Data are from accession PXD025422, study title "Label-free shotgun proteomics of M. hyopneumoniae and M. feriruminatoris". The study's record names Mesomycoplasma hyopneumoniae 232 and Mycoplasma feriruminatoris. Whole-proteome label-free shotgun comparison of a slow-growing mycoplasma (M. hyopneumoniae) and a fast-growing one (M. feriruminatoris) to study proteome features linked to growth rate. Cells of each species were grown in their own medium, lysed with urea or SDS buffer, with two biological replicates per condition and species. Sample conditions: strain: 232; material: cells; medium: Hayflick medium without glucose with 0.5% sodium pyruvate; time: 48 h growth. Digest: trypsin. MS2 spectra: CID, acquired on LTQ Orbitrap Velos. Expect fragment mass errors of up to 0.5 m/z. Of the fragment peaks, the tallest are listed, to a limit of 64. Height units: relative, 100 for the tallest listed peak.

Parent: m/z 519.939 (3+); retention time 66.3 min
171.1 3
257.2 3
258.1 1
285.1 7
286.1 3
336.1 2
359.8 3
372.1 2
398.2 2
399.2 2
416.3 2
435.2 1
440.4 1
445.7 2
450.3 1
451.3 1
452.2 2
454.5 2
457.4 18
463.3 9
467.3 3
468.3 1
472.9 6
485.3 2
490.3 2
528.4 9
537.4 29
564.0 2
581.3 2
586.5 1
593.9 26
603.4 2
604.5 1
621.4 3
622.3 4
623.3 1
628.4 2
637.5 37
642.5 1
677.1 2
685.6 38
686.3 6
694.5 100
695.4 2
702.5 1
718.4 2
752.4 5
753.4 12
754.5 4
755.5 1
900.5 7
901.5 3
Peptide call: GLNSIEIIHEYNR [near certain]
Mods: none; Monoisotopic mass: 1556.7947 Da; Intensity explained: 79%; Backbone bonds with an ion: 8 of 12; Protein's organism: Mesomycoplasma hyopneumoniae
Fragment matches: 171.1 b2 | 257.2 a3 | 285.1 b3 | 359.8 y5++ | 416.3 y6++ | 452.2 y3 | 457.4 y11-H2O+++ or a5 | 463.3 y11+++ | 467.3 b5-H2O | 468.3 b5-H2O 13C | 472.9 y7++ | 485.3 b5 | 528.4 y8-H2O++ | 537.4 y8++ | 593.9 y9++ | 628.4 y10-H2O++ | 637.5 y10++ | 685.6 y11-H2O++ | 694.5 y11++ | 718.4 y5